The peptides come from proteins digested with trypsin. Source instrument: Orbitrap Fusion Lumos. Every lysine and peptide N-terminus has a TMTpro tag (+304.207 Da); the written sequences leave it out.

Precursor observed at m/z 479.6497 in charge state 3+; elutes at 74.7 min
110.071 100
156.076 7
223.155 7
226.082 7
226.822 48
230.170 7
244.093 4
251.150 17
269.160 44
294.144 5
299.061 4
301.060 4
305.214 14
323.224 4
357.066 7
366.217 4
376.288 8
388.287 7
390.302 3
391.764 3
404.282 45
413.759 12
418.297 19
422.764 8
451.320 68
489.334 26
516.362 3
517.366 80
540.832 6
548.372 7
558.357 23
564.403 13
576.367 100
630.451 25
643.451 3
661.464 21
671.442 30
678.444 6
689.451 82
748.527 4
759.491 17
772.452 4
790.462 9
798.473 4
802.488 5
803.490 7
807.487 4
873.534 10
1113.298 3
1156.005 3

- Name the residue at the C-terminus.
  K = lysine.

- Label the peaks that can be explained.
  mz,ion
451.320,y1 +K
564.403,y2 +L
678.444,y3 +N
807.487,y4 +E
404.282,b1 +V
517.366,b2 +L
630.451,b3 +I
759.491,b4 +E
873.534,b5 +N
790.462,y4-NH3
376.288,a1
305.214,cleaved tag

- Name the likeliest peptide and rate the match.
  - VLIENLK, 0.95

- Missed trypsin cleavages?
  None present.

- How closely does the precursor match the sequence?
  Taking 479.6493 as the calculated m/z, the error equals +0.9 ppm.

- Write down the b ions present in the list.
  b1, b2, b3, b4 and b5.